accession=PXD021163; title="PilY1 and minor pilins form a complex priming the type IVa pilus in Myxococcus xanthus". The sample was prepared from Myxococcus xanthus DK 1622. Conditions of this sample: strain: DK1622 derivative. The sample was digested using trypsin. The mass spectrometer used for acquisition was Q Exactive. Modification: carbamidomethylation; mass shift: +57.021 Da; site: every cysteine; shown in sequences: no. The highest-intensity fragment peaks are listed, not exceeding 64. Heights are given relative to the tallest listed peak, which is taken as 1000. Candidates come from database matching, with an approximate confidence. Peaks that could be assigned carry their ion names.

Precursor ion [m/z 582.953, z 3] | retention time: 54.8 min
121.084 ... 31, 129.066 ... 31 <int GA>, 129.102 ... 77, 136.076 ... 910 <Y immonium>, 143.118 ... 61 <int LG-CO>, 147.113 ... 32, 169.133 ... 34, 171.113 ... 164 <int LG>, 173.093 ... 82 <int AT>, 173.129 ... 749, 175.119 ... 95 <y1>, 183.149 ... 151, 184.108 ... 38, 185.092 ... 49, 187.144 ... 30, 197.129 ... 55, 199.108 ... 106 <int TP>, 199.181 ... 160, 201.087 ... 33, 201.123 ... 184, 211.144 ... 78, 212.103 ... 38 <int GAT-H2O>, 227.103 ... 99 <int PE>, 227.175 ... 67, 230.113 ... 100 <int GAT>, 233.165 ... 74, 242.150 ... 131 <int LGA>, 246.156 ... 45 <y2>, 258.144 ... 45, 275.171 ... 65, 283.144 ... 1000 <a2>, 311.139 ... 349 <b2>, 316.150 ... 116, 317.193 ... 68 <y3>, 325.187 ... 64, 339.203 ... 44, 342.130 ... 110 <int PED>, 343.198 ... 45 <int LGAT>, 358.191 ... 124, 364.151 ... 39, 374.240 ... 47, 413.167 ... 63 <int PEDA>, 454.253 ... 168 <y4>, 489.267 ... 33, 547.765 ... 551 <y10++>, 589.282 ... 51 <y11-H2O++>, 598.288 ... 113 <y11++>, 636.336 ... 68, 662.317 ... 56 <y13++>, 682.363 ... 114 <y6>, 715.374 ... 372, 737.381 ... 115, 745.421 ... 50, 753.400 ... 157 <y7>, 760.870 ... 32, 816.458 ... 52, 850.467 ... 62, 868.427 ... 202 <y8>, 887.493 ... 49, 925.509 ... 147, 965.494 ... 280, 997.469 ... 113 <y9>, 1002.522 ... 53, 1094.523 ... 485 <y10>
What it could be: {"YFLGATPEDAVEHAAR": "firm"}
Monoisotopic mass: 1745.8373 Da
Intensity explained: 60%
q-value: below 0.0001
Source protein: STAS domain-containing protein (MXAN_0670, Q1DEI5)
Order not shown by the fragments: Y1-F2, G4-A5, V11-E12